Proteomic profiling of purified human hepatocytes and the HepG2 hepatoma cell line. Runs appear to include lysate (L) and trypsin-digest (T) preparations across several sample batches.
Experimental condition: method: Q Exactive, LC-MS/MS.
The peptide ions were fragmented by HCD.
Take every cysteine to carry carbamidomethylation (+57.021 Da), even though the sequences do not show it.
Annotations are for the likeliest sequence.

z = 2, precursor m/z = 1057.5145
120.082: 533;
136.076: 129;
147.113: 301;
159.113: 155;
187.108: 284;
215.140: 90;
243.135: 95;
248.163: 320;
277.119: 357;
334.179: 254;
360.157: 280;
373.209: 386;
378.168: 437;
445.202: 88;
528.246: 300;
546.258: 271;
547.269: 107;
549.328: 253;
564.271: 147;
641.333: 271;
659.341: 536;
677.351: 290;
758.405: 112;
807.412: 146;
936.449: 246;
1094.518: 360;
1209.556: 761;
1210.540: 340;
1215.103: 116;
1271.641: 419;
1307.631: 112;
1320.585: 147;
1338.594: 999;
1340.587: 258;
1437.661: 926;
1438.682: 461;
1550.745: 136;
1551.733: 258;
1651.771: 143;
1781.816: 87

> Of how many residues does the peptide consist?
The peptide has 19 residues.

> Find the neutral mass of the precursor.
It comes to 2113.014 Da, via (m/z − 1.00728) × 2.

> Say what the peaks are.
y12 1338.59; y13 1437.66; y11 1209.56; b6-H2O 659.34; F immonium 120.08; int. FET 378.17; y10 1094.52; int. FE 277.12; y2 248.16; y1 147.11; b6 677.35; b2 187.11; int. FET-H2O 360.16; b5-H2O 546.26; b3 334.18; y5 549.33; y8 936.45; a2 159.11; y12-H2O 1320.59; b5 564.27; y7 807.41; y15 1651.77; y14 1550.75; b7-H2O 758.41; int. TL 215.14; b4-H2O 445.20

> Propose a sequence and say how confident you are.
SVFETLVEDSAEEESTLTK - confident

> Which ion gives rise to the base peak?
m/z 1338.594 = y12; the last 12 residues (EDSAEEESTLTK), charge 1+.

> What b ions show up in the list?
b2, b3, b5 and b6.

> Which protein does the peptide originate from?
Hypoxia up-regulated protein 1 (HYOU1, Q9Y4L1), residues 558 to 576.